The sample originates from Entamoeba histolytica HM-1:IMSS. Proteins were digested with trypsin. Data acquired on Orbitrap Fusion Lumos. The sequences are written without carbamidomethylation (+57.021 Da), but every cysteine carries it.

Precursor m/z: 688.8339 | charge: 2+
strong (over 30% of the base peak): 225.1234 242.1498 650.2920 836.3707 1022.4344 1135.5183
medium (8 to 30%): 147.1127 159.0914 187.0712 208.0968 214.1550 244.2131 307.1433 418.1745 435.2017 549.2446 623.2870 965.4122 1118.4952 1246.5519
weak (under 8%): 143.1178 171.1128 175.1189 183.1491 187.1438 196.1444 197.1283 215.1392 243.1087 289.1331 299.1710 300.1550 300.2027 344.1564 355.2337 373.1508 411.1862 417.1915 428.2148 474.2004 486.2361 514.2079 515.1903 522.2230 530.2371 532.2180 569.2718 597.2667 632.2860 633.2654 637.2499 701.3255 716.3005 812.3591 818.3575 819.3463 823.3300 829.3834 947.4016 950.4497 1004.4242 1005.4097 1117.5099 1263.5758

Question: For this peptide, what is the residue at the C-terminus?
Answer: K, that is, lysine.

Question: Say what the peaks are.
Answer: 147.1127 y1 | 307.1433 y2 | 435.2017 y3 | 549.2446 y4 | 650.2920 y5 | 836.3707 y6 | 965.4122 y7 | 1022.4344 y8 | 1135.5183 y9 | 1263.5758 y10 | 632.2860 y10(2+) | 242.1498 b2 | 355.2337 b3 | 289.1331 y2-H2O | 417.1915 y3-H2O | 418.1745 y3-NH3 | 532.2180 y4-NH3 | 633.2654 y5-NH3 | 818.3575 y6-H2O | 819.3463 y6-NH3 | 947.4016 y7-H2O | 474.2004 y7-H2O(2+) | 1004.4242 y8-H2O | 1005.4097 y8-NH3 | 1117.5099 y9-H2O | 1118.4952 y9-NH3 | 1246.5519 y10-NH3 | 623.2870 y10-H2O(2+) | 225.1234 b2-NH3 | 214.1550 a2 | 143.1178 int LG-CO | 171.1128 int LG | 187.0712 int GE | 243.1087 int NQ | 299.1710 int QLG | 300.1550 int LGE | 344.1564 int TNQ | 373.1508 int GEW | 428.2148 int QLGE | 486.2361 int LGEW | 530.2371 int WTNQ | 159.0914 immonium W

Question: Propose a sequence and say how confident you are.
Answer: IQLGEWTNQCK
Certainty: almost certain
Other candidates: nothing close

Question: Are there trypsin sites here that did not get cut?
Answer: None present.

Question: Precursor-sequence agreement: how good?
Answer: Since the calculated m/z is 688.8350, the error works out to -1.6 ppm.

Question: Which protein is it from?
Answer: 40S ribosomal protein S12, putative (EHI_153330, C4LSC4), residues 91 to 101; number of other genes with the same peptide: 2.